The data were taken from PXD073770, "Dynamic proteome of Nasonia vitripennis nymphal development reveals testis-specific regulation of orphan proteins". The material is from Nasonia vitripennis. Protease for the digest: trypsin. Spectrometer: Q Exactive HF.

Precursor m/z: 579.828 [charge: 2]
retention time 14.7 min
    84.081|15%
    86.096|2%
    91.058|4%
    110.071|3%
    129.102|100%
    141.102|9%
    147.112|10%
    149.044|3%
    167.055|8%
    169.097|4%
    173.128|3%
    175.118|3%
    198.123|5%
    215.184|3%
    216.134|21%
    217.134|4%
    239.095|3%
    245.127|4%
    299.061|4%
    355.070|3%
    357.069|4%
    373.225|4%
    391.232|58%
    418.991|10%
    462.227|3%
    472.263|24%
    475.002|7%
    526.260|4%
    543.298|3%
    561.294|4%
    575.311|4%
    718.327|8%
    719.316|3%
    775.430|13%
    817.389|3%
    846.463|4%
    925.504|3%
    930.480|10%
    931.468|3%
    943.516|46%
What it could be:
  SKPASIINSNK	0.99
Modified residues: none; Theoretical neutral mass: 1157.6404 Da; Explained intensity: 58%; Protein: Tether containing UBX domain for GLUT4 (100113923, A0A7M7H6K3); Species: Nasonia vitripennis
Fragment ions: Imm-K-NH3 = 84.08; Imm-L/I = 86.10; y1-H2O = 129.10; y1 = 147.11; b2-H2O = 198.12; b2 = 216.13; y4 = 462.23; y9++ = 472.26; y5 = 575.31; y7 = 775.43; y8 = 846.46; y9-H2O = 925.50; y9 = 943.52